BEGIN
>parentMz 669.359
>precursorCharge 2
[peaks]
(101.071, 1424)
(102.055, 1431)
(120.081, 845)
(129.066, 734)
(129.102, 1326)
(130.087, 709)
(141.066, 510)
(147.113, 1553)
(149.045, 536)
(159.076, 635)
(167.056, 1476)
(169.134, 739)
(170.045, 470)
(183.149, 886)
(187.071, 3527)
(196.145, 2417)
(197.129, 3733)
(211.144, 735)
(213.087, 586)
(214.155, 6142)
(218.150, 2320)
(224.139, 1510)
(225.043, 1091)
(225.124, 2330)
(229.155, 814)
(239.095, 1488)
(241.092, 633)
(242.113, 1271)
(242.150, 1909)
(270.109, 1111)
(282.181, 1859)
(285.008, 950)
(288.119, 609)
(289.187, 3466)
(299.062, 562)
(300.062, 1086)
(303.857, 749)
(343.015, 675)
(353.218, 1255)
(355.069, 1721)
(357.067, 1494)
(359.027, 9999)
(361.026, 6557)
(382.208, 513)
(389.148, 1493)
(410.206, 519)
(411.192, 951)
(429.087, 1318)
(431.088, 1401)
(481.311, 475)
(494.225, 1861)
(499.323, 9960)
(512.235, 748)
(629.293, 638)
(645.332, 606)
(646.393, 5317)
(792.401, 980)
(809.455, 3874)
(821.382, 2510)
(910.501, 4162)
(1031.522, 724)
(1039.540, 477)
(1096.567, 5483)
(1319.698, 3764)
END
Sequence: QLGETYFPIAAK (confidence 99%)
PTMs: none
Calculated monoisotopic mass: 1336.7027 Da
Bond coverage: 9 of 11
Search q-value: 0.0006
Protein: Heme-copper oxidase subunit I (coxA1, A0A060HUC8)
Protein positions: 482-493
Measured neutral mass: 1336.703 Da
Stretches of unproven order: Q1-L2, P8-I9
Peak assignments: a_1 (101.07), immonium E (102.06), immonium F (120.08), y_1-H2O (129.10), y_1-NH3 (130.09), y_1 (147.11), internal-GE-CO (159.08), internal-PI-CO (183.15), internal-GE (187.07), internal-PI (211.14), a_2 (214.16), y_2 (218.15), b_2-H2O (224.14), b_2-NH3 (225.12), b_2 (242.15), internal-GET-H2O (270.11), internal-PIA (282.18), internal-GET (288.12), y_3 (289.19), internal-PIAA (353.22), b_4-H2O (410.21), b_4-NH3 (411.19), y_5 (499.32), b_5-NH3 (512.24), y_6 (646.39), y_7 (809.46), b_7-H2O (821.38), y_8 (910.50), b_9-H2O (1031.52), y_9 (1039.54), y_10 (1096.57)

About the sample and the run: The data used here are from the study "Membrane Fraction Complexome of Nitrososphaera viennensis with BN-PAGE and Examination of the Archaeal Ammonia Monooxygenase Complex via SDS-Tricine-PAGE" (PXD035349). Taxon: Nitrososphaera viennensis EN76. The study characterises the membrane protein complexes of the ammonia-oxidizing archaeon Nitrososphaera viennensis to determine the subunit composition of the ammonia monooxygenase (AMO) complex. Membrane proteins from bioreactor-grown cells were separated by blue native PAGE, and gel bands were analysed by proteomics. The main AMO band was further resolved by SDS-Tricine-PAGE, and an AmoC band was digested with trypsin, chymotrypsin or GluC to distinguish AmoC homologs. Sample conditions: strain: EN76; material: membrane fraction; medium: freshwater medium with ammonium chloride and pyruvate; setting: continuous bioreactor culture; extract: n-dodecyl-beta-D-maltoside solubilised membrane proteins, gel bands. Proteolysis: trypsin. MS instrument: Q Exactive HF. Peaks come from MaxQuant's processed lists, in which most multiply charged fragments are given as 1+.